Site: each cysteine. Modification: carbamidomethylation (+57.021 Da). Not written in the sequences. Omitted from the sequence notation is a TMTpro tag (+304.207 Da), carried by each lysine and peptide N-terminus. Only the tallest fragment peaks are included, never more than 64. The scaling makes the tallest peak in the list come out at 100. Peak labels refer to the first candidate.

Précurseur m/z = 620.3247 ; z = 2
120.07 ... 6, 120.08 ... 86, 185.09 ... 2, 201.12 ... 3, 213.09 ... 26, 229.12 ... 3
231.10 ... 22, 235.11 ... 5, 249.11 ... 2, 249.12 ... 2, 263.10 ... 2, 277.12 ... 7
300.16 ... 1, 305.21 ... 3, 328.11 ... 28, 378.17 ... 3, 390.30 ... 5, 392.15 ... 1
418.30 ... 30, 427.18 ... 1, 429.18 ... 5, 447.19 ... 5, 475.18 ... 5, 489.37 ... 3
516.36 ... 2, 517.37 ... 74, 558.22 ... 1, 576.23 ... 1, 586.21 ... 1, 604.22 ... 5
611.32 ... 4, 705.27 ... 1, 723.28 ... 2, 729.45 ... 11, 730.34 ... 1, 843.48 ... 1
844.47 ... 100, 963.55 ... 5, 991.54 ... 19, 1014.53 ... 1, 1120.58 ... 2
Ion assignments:
120.07 y_1
120.08 imm. F
185.09 int. PD-CO
213.09 int. PD
231.10 y_2-H2O
235.11 int. DF-CO
249.11 y_2
249.12 int. FE-CO
263.10 int. DF
277.12 int. FE
305.21 cleaved tag
328.11 int. PDD
378.17 y_3-H2O
390.30 a_1
392.15 int. DFE
418.30 b_1
427.18 int. VPDD
475.18 int. PDDF
489.37 a_2
517.37 b_2
604.22 int. PDDFE
611.32 p-H2O^2+
705.27 y_6-H2O
723.28 y_6
729.45 b_4
844.47 b_5
963.55 a_6
991.54 b_6
1120.58 b_7
First choice: IVPDDFET (confidence 99%)
Calculated mass: 1238.6355 Da
Precursor error: -0.5 ppm
Intensity explained: 95%
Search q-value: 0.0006
Protein match: Eukaryotic translation initiation factor 3 subunit F (Eif3f, Q9DCH4)
Position in protein: 322-329
Peptide ends: one end was not made by the enzyme
Residues whose order the peaks leave open: P3-D4

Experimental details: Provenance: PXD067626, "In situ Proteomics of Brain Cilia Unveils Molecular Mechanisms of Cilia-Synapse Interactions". The material is from Mus musculus. Peptides were generated by digestion with trypsin. Fragmentation type: HCD.